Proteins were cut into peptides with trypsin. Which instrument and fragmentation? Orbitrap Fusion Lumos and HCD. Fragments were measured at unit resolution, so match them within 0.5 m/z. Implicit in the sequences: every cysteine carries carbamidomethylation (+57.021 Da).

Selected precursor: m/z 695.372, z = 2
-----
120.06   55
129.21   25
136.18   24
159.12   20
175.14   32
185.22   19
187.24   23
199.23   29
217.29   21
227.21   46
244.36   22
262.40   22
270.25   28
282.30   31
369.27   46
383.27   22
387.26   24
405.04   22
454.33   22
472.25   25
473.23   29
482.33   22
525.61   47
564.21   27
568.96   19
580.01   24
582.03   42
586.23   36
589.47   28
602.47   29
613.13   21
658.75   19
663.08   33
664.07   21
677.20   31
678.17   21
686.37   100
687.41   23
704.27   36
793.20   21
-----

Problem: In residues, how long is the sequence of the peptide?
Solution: The peptide has 12 residues.

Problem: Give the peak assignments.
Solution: y1 at 175.14; b2 at 187.24; y2 at 262.40; b3-18 at 282.30; b4-18 at 369.27; b4 at 387.26; a5 at 472.25; b5-18 at 482.33; y5 at 589.47; y10^2+ at 602.47; y6 at 704.27

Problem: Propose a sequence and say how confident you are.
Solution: VSLSIWDDVLSR (99%)

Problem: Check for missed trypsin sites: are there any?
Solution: No, none.

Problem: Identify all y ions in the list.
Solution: y1, y2, y5, y6 and y10.

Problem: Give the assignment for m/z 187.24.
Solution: For m/z 187.24, the assignment is b2: the first 2 residues (VS), charge 1+.